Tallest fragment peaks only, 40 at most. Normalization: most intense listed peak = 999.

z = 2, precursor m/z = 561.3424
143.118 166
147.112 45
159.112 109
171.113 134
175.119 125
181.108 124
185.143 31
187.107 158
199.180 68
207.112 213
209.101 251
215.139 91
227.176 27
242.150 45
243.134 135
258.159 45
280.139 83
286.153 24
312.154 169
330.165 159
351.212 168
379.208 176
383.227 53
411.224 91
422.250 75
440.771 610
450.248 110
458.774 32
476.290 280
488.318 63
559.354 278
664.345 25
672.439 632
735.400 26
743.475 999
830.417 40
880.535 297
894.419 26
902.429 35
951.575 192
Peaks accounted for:
mz,ion
143.118,a2
171.113,b2
175.119,y1
181.108,int AH-CO
209.101,int AH
242.150,b3
280.139,int AHA
351.212,a4
379.208,b4
422.250,a5
440.771,y8^2+
450.248,b5
476.290,y9^2+
488.318,y4
559.354,y5
672.439,y6
743.475,y7
880.535,y8
951.575,y9
Best hit: GIAHALATVLR (high, 99%)
Elemental formula: C50H88N16O13; Mass error: -1.3 ppm; Matched intensity: 75%; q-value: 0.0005; Precursor neutral mass: 1120.670 Da; Order not shown by the fragments: G1-I2, T8-L10

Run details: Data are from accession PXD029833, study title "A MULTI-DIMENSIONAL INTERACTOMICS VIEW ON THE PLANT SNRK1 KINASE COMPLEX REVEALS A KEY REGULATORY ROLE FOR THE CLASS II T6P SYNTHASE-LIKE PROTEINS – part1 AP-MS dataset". Species of origin: Arabidopsis thaliana. Enzymatic digestion was performed using trypsin.